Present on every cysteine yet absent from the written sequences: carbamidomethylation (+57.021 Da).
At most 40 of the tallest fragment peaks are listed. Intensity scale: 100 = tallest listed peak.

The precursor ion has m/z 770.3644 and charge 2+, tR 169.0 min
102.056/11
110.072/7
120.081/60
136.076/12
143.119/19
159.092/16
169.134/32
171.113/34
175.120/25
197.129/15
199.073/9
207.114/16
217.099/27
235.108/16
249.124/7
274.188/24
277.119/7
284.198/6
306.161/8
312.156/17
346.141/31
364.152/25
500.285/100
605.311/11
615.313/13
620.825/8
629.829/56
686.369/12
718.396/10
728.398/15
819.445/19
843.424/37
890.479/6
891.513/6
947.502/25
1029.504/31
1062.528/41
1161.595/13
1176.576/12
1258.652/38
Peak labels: 175.120 is y1, 274.188 is y2, 500.285 is y4, 615.313 is y5, 728.398 is y6, 843.424 is y7, 1029.504 is y8, 1176.576 is y9, 235.108 is b2, 364.152 is b3, 217.099 is b2-18, 346.141 is b3-18, 207.114 is a2, 249.124 is int(EF-28), 277.119 is int(EF), 102.056 is immonium E, 120.081 is immonium F, 159.092 is immonium W
Proposed peptides:
* FSEFWDLDPEVR [99%]
Mods: none; Molecular formula: C72H98N16O22; Calculated monoisotopic mass: 1538.7042 Da; Precursor error: +6.5 ppm; Share of listed intensity explained: 54%; Organism: Homo sapiens; Neutral mass: 1538.714 Da; Residues the ladder does not order: F1-S2, P9-E10

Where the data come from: The sample comes from Homo sapiens. Experimental condition: method: Q Exactive, LC-MS/MS. Digestion protease: trypsin. Ion dissociation was performed by HCD.